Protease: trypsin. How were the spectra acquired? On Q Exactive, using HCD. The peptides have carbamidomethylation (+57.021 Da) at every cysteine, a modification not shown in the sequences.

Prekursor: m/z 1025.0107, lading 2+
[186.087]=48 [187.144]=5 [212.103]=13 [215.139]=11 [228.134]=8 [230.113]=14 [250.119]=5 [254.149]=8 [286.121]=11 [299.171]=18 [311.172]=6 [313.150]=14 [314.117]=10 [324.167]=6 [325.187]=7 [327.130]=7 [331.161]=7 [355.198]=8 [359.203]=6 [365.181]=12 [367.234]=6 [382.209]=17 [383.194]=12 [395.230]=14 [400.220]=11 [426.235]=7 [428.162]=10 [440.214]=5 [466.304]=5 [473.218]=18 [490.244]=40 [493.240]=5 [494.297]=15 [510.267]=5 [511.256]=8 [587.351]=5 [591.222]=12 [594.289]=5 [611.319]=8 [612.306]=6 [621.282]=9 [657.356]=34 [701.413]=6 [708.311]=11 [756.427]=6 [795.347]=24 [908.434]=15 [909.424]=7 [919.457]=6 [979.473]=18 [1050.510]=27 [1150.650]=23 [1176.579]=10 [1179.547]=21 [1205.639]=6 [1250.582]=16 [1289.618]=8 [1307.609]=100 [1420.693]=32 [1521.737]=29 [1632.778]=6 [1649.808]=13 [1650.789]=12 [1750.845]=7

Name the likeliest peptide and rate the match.
  ANLTQTIGAEAALSSMPSRM (0.99)

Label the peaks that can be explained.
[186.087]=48[b2] [187.144]=5[internal-LT-CO] [212.103]=13[internal-TQ-H2O] [215.139]=11[internal-LT] [228.134]=8[internal-NL] [230.113]=14[internal-TQ] [250.119]=5[unknown] [254.149]=8[unknown] [286.121]=11[unknown] [299.171]=18[b3] [311.172]=6[unknown] [313.150]=14[internal-TQT-H2O] [314.117]=10[unknown] [324.167]=6[unknown] [325.187]=7[unknown] [327.130]=7[unknown] [331.161]=7[internal-TQT] [355.198]=8[unknown] [359.203]=6[unknown] [365.181]=12[unknown] [367.234]=6[unknown] [382.209]=17[b4-H2O] [383.194]=12[b4-NH3] [395.230]=14[unknown] [400.220]=11[b4] [426.235]=7[unknown] [428.162]=10[unknown] [440.214]=5[unknown] [466.304]=5[unknown] [473.218]=18[y4-NH3] [490.244]=40[y4] [493.240]=5[unknown] [494.297]=15[unknown] [510.267]=5[b5-H2O] [511.256]=8[b5-NH3] [587.351]=5[unknown] [591.222]=12[unknown] [594.289]=5[unknown] [611.319]=8[b6-H2O] [612.306]=6[unknown] [621.282]=9[y5] [657.356]=34[unknown] [701.413]=6[unknown] [708.311]=11[y6] [756.427]=6[unknown] [795.347]=24[y7] [908.434]=15[y8] [909.424]=7[unknown] [919.457]=6[unknown] [979.473]=18[y9] [1050.510]=27[y10] [1150.650]=23[unknown] [1176.579]=10[unknown] [1179.547]=21[y11] [1205.639]=6[unknown] [1250.582]=16[y12] [1289.618]=8[unknown] [1307.609]=100[y13] [1420.693]=32[y14] [1521.737]=29[y15] [1632.778]=6[y16-NH3] [1649.808]=13[y16] [1650.789]=12[unknown] [1750.845]=7[y17]

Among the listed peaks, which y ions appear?
y4, y5, y6, y7, y8, y9, y10, y11, y12, y13, y14, y15, y16 and y17.

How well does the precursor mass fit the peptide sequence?
Expected m/z 1025.0088; deviation +1.8 ppm.

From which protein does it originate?
Uncharacterized protein (LMXM_14_1020, E9APU7), residues 295 to 314.